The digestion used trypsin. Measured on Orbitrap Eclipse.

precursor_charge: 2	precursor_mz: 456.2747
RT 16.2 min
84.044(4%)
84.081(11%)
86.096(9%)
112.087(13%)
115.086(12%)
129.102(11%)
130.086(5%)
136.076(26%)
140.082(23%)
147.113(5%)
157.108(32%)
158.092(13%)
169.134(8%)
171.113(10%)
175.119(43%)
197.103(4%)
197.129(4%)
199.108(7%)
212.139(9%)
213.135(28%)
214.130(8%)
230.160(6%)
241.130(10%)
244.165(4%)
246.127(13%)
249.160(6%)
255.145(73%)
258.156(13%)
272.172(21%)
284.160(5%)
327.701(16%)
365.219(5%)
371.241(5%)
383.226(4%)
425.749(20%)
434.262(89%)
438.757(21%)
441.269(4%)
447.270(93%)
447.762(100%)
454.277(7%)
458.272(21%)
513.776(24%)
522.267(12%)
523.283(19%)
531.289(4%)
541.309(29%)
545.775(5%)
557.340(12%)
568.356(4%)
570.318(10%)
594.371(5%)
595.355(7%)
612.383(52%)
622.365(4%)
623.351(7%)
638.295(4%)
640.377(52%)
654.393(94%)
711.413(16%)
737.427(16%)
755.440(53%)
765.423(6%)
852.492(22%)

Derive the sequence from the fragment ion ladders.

Given a precursor m/z of 456.2747 and a charge of 2+, the neutral mass equals 910.535 Da.

Reading the y ions from the C-terminus, with water plus a proton (19.018) as the start:
y1 175.119: +156.101 = R
y2 272.172: +97.053 = P
y3 371.241: +99.069 = V
y4 458.272: +87.031 = S
y5 557.340: +99.068 = V
y6 654.393: +97.053 = P
y7 755.440: +101.047 = T
From the last y ion to the whole peptide (MH+): 156.10 = R

b series from the N-terminal end, starting value H+ (1.007):
b2 258.156: +257.149 = a gap that could be E + K, or R + T
b4 454.277: +196.121 = a gap that could be P + V
b5 541.309: +87.032 = S
b6 640.377: +99.068 = V
b7 737.427: +97.050 = P
From the final b ion to the whole peptide (MH+ minus water): 156.10 = R

The spectrum matches RTPVSVPR, whose calculated mass is 910.535 Da.

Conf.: 99%
Marked peaks: 112.087 is R-NH3 immonium | 157.108 is y1-H2O | 158.092 is y1-NH3 | 169.134 is int. PV-CO | 171.113 is int. TP-CO | 175.119 is y1 | 197.129 is int. PV | 199.108 is int. TP | 230.160 is a2 | 241.130 is b2-NH3 | 255.145 is y2-NH3 | 258.156 is b2 | 272.172 is y2 | 284.160 is int. PVS | 327.701 is y6^2+ | 371.241 is y3 | 383.226 is int. PVSV | 447.270 is precursor-H2O^2+ | 447.762 is precursor-NH3^2+ | 454.277 is b4 | 458.272 is y4 | 541.309 is b5 | 557.340 is y5 | 612.383 is a6 | 622.365 is b6-H2O | 623.351 is b6-NH3 | 640.377 is b6 | 654.393 is y6 | 737.427 is b7 | 755.440 is y7